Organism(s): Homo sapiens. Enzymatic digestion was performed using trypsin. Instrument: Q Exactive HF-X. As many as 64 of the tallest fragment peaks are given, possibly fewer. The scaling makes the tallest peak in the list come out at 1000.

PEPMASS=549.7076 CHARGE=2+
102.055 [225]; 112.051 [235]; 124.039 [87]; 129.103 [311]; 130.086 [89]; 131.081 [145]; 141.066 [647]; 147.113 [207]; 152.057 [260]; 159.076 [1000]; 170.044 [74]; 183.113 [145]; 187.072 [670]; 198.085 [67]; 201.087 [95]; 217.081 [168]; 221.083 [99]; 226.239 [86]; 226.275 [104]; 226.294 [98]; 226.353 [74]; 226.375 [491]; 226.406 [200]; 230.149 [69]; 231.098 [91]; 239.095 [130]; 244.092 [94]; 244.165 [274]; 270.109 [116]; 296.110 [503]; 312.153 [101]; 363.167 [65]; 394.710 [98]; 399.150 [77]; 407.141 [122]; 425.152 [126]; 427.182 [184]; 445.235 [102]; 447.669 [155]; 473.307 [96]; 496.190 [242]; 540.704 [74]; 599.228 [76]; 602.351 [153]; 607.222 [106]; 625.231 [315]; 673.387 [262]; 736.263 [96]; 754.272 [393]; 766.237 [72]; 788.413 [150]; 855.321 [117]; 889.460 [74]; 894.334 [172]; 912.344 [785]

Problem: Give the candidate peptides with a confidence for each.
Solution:
1) GEGTEEAEC(+45.99)K (prob. 0.99)

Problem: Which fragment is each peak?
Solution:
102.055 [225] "immonium E"; 112.051 [235] "?"; 124.039 [87] "?"; 129.103 [311] "y1-H2O"; 130.086 [89] "y1-NH3"; 131.081 [145] "?"; 141.066 [647] "?"; 147.113 [207] "y1"; 152.057 [260] "?"; 159.076 [1000] "a2"; 170.044 [74] "?"; 183.113 [145] "?"; 187.072 [670] "b2"; 198.085 [67] "?"; 201.087 [95] "int. EA"; 217.081 [168] "?"; 221.083 [99] "?"; 226.239 [86] "?"; 226.275 [104] "?"; 226.294 [98] "?"; 226.353 [74] "?"; 226.375 [491] "?"; 226.406 [200] "?"; 230.149 [69] "?"; 231.098 [91] "int. TE"; 239.095 [130] "?"; 244.092 [94] "b3"; 244.165 [274] "?"; 270.109 [116] "?"; 296.110 [503] "y2"; 312.153 [101] "?"; 363.167 [65] "?"; 394.710 [98] "?"; 399.150 [77] "?"; 407.141 [122] "y3-H2O"; 425.152 [126] "y3"; 427.182 [184] "?"; 445.235 [102] "?"; 447.669 [155] "y8-H2O^2+"; 473.307 [96] "?"; 496.190 [242] "y4"; 540.704 [74] "precursor-H2O^2+"; 599.228 [76] "?"; 602.351 [153] "?"; 607.222 [106] "y5-H2O"; 625.231 [315] "y5"; 673.387 [262] "?"; 736.263 [96] "y6-H2O"; 754.272 [393] "y6"; 766.237 [72] "?"; 788.413 [150] "?"; 855.321 [117] "y7"; 889.460 [74] "?"; 894.334 [172] "y8-H2O"; 912.344 [785] "y8"